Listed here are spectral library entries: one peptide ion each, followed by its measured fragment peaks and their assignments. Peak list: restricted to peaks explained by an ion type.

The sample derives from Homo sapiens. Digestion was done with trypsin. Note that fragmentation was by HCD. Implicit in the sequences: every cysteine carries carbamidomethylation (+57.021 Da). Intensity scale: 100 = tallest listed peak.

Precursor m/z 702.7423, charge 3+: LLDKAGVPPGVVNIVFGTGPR
120.081(5%) = imm F
155.082(8%) = internal PG
175.119(6%) = y1
199.181(11%) = a2
200.140(11%) = internal KA
214.119(15%) = internal VN
227.175(6%) = b2
228.134(7%) = internal NI
252.135(8%) = internal PPG
254.150(8%) = internal GVP
255.146(6%) = y2-NH3
272.172(5%) = y2
312.166(8%) = y3-NH3
327.202(8%) = internal VNI
329.193(12%) = y3
351.203(18%) = internal GVPP
356.229(13%) = internal KAGV
430.241(9%) = y4
450.274(15%) = internal PPGVV
467.258(4%) = internal PGVVN
470.237(4%) = y5-NH3
474.780(4%) = b10(2+)
487.263(46%) = y5
523.325(4%) = b5-H2O
524.316(4%) = b11(2+)
564.314(21%) = internal PPGVVN
617.306(5%) = y6-NH3
634.331(80%) = y6
696.890(6%) = y14-NH3(2+)
697.424(47%) = b7
705.399(18%) = y14(2+)
715.389(4%) = y7-H2O
733.399(100%) = y7
776.467(5%) = b8-H2O
794.476(4%) = b8
846.483(20%) = y8
943.503(4%) = y9-NH3
948.552(21%) = b10
960.526(31%) = y9
1019.620(4%) = a11
1047.621(15%) = b11
1059.598(10%) = y10
ID confidence: 0.99

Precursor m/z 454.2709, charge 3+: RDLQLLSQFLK
101.071(12%) = imm Q
120.081(17%) = imm F
129.102(18%) = y1-H2O
130.086(12%) = y1-NH3
147.113(20%) = y1
199.181(6%) = internal LL-CO
201.123(4%) = internal LS
216.098(29%) = internal SQ
227.175(3%) = internal LL
233.165(6%) = internal FL-CO
257.143(10%) = b4(2+)
260.197(16%) = y2
261.160(3%) = internal FL
272.135(19%) = b2
311.171(3%) = internal LSQ-H2O
329.183(4%) = internal LSQ
357.223(5%) = a3
363.166(26%) = internal SQF
385.219(29%) = b3
407.265(18%) = y3
476.253(12%) = internal LSQF
485.283(17%) = a4
496.250(7%) = b4-NH3
513.278(100%) = b4
517.315(3%) = y4-H2O
518.299(6%) = y4-NH3
535.325(6%) = y4
598.367(40%) = a5
609.336(11%) = b5-NH3
622.355(75%) = y5
626.362(64%) = b5
717.430(4%) = y6-H2O
735.439(32%) = y6
739.447(3%) = b6
848.526(10%) = y7
ID confidence: 0.99